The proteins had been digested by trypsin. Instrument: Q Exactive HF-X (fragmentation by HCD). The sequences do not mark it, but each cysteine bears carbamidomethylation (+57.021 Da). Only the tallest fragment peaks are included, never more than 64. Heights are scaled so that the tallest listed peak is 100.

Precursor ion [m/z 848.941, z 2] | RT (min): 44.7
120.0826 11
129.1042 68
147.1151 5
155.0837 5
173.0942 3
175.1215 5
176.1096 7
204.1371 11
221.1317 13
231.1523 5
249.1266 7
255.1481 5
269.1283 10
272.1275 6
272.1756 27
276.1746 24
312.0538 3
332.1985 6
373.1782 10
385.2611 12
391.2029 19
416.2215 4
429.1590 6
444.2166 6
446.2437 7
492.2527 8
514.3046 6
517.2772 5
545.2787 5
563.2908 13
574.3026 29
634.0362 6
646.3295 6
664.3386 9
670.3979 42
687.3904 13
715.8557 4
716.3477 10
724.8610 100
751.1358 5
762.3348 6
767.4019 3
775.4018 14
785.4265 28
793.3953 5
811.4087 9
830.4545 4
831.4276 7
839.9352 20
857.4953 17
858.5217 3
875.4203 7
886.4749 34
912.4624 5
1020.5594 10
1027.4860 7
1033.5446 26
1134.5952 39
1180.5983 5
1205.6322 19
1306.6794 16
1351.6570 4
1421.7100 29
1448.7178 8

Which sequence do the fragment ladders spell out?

The precursor appears at m/z 848.941 with charge 2+; its neutral mass is 1695.867 Da.

y-ion series, C-terminus onward, starting at 19.018 (water plus a proton):
y1 175.1215: +156.1037 = R
y2 272.1756: +97.0541 = P
y3 385.2611: +113.0855 = L/I
y4 514.3046: +129.0435 = E
y(n) 670.3979: +156.0933 = a mass that would fit R, or G + V
y(n) 785.4265: +115.0286 = maybe D
y(n) 886.4749: +101.0484 = T
y(n) 1033.5446: +147.0697 = F
y(n) 1134.5952: +101.0506 = T
y(n) 1205.6322: +71.0370 = A
y(n) 1306.6794: +101.0472 = T
y(n) 1421.7100: +115.0306 = D
From the last y ion to the intact peptide (MH+): 275.16 = a mass that would fit F + K

b fragments, read from the N-terminus, starting with one proton (1.007):
b2 276.1746: +275.1673 = a mass that would fit F + K
b3 391.2029: +115.0283 = D
b4 492.2527: +101.0498 = T
b5 563.2908: +71.0381 = A
b6 664.3386: +101.0478 = T
b7 811.4087: +147.0701 = F
b8 912.4624: +101.0537 = T
b9 1027.4860: +115.0236 = maybe D

Reading, N- to C-terminus: (275.1673 Da)DTATFT(115.0236 Da)(156.0933 Da)ELPR (unresolved stretches are given as masses). I and L are not distinguished.

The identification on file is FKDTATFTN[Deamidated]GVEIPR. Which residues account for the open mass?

FK accounts for the 275.1673 gap (calc. 275.163).
N[Deamidated] accounts for the 115.0236 gap (calc. 115.027).
GV accounts for the 156.0933 gap (calc. 156.090).
The peptide's calculated mass is 1695.847 Da.

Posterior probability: 0.99
Fragment assignments:
175.1215: y1+
272.1756: y2+
385.2611: y3+
514.3046: y4+
670.3979: y6+
785.4265: y7+
886.4749: y8+
1033.5446: y9+
517.2772: y9++
1134.5952: y10+
1205.6322: y11+
1306.6794: y12+
1421.7100: y13+
775.4018: y14++
276.1746: b2+
391.2029: b3+
492.2527: b4+
563.2908: b5+
664.3386: b6+
811.4087: b7+
912.4624: b8+
1027.4860: b9+
255.1481: y2-NH3+
545.2787: b5-H2O+
646.3295: b6-H2O+
793.3953: b7-H2O+
839.9352: prec-H2O++
155.0837: int TA-H2O
173.0942: int TA
221.1317: int TF-CO
249.1266: int TF
272.1275: int N[Deamidated]GV
373.1782: int TN[Deamidated]GV
416.2215: int KDTA
120.0826: imm F